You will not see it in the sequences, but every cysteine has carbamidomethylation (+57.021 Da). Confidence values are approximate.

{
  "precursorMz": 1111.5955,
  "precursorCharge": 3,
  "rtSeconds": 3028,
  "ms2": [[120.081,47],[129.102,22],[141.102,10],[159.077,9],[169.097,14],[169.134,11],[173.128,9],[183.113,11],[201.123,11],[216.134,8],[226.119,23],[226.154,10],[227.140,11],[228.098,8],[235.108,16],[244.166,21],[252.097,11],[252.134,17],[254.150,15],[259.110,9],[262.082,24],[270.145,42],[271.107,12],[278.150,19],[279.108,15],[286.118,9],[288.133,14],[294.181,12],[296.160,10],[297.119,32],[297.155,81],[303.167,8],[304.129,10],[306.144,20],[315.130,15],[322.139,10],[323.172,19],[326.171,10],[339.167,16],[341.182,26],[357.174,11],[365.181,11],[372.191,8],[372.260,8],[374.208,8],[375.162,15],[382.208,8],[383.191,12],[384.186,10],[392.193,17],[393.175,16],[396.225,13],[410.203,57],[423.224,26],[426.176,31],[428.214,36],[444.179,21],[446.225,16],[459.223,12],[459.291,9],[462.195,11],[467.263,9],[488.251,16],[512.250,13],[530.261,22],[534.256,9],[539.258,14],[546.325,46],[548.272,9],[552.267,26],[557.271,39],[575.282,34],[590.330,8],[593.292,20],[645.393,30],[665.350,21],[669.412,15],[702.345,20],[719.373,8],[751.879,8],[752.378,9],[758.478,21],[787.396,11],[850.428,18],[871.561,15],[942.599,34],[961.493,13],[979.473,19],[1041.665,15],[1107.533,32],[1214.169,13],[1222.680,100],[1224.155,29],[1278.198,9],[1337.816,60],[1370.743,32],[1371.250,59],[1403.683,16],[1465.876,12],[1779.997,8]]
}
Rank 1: SSLSAFPAQPPVEELGQEQPQAVALLVSSKPK [0.90]
Modifications: none
Formula: C149H242N38O48
Calculated mass: 3331.7664 Da
Precursor mass error: -0.5 ppm
Cleavages seen: 15 of 31
Precursor neutral mass: 3331.765 Da
Residues whose order the peaks leave open: S1-A5, P7-Q9, P10-L15, G16-E18, P20-A22, P31-K32
Ions assigned: F immonium (120.081), y1-H2O (129.102), y2-H2O (226.154), y2-NH3 (227.140), y2 (244.166), b3-H2O (270.145), int SAF-H2O (288.133), int PPV (294.181), int GQE-H2O (297.119), int PAQ (297.155), int SSK (303.167), int SAF (306.144), int GQE (315.130), int QPP (323.172), int PVE (326.171), b4-H2O (357.174), y3 (372.260), int PQAV (396.225), int PPVE (423.224), b5-H2O (428.214), b5 (446.225), y4 (459.291), int PQAVA (467.263), y5 (546.325), int PPVEE (552.267), b6-H2O (575.282), int PAQPPV (590.330), b6 (593.292), y6 (645.393), int PPVEEL (665.350), y13^2 (669.412), y7 (758.478), y8 (871.561), y9 (942.599), y10 (1041.665), y23-NH3^2 (1214.169), y23^2 (1222.680), y24-NH3^2 (1278.198), y13 (1337.816), y26^2 (1370.743), y26^2 M+1 (1371.250), y14 (1465.876), y17 (1779.997)

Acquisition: Sampled organism(s): Homo sapiens. Protease for the digest: trypsin. Frag. method: HCD.